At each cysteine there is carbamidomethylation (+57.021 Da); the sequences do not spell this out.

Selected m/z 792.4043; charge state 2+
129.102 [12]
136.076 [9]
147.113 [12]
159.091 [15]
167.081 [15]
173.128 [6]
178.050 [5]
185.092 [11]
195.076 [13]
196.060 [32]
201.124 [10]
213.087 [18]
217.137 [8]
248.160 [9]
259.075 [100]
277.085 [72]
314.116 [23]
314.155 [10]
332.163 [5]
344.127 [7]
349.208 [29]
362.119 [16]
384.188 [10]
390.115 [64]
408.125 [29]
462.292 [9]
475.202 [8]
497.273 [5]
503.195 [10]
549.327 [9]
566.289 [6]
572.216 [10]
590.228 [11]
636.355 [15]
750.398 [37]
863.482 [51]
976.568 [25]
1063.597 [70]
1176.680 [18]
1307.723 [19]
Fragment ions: y1-18 (129.10), y1 (147.11), int(LS-28) (173.13), int(LS) (201.12), b2-64 (213.09), y2 (248.16), b2-18 (259.08), b2 (277.09), int(MLS-18) (314.16), int(MLS) (332.16), b3-64 (344.13), y3 (349.21), b3-18 (390.12), b3 (408.13), y4 (462.29), b4-18 (503.20), y5 (549.33), b5-18 (590.23), y6 (636.36), y7 (750.40), y8 (863.48), y9 (976.57), y10 (1063.60), y11 (1176.68), y12 (1307.72)
Sequence: EM[Oxidation]MLSIINSSITTK (confidence 99%)
PTMs: oxidation on M2; Calculated mass: 1582.7946 Da; Explained intensity: 78%; Cleavages seen: 12 of 13; From protein: T-complex protein 1 subunit gamma (Cct3, P80318); Protein positions: 150-163; Protein's organism: Mus musculus; Neutral mass: 1582.794 Da

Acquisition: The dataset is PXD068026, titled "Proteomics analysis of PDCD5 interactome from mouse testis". Derived from Mus musculus. Sample details: material: testis; genotype: wild type; extract: PDCD5 immunoprecipitate. Enzyme used for proteolysis: trypsin. The instrument was Q Exactive Plus. Fragment peaks have been charge-reduced to 1+ wherever their charge could be determined.